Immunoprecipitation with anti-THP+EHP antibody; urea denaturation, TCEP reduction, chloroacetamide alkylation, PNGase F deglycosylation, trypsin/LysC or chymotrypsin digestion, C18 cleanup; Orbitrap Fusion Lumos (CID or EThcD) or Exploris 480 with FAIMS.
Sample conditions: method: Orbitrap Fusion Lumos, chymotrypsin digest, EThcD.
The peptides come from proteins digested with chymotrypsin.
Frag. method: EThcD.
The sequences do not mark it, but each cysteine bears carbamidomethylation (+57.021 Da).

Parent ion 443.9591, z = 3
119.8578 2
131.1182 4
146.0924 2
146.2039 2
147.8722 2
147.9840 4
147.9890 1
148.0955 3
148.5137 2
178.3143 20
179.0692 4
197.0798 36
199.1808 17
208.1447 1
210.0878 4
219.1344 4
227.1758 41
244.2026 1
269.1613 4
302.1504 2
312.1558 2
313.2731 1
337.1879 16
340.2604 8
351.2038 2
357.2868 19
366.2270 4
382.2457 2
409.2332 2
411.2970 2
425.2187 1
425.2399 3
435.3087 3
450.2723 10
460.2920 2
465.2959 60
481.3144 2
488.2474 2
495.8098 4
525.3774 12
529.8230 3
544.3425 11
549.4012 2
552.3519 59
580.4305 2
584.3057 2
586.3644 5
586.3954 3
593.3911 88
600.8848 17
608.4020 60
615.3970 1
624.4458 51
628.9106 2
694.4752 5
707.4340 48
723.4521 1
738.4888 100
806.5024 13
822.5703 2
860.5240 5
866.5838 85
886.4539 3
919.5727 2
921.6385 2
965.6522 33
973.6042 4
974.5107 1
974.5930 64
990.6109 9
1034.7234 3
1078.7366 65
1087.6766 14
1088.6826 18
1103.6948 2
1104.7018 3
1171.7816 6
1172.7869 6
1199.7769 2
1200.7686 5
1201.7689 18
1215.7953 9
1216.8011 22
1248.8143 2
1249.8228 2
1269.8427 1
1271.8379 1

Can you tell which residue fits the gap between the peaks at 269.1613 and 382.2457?
The distance between the peaks is 113.0844, which fits the residue mass of leucine or isoleucine (L/I), 113.0841.

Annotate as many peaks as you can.
738.4888 c7, 593.3911 z5, 866.5838 c8, 1078.7366 c10, 974.5930 z9, 608.4020 c11++, 465.2959 z4, 552.3519 y10++, 624.4458 c6, 707.4340 z6, 227.1758 b2, 965.6522 c9, 357.2868 c3, 1088.6826 z10+H, 1201.7689 z11+H, 600.8848 z11++, 199.1808 a2, 1087.6766 z10, 806.5024 z7, 525.3774 c5, 544.3425 z10++, 990.6109 y9, 1215.7953 c11, 340.2604 b3, 1200.7686 z11, 366.2270 z3, 495.8098 y9++, 269.1613 y2, 131.1182 c1, 382.2457 y3, 919.5727 y8, 481.3144 y4, 460.2920 y8++, 411.2970 b4, 1103.6948 y10, 723.4521 y6, 244.2026 c2

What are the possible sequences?
IIIAPVNKVIHL, 0.99

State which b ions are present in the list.
b2, b3 and b4.

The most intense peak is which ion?
The ion c7 accounts for m/z 738.4888: the first 7 residues (IIIAPVN), charge 1+.

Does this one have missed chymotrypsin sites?
Missed cleavages: none.

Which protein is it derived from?
Cubilin (CUBN, O60494), residues 3188 to 3199.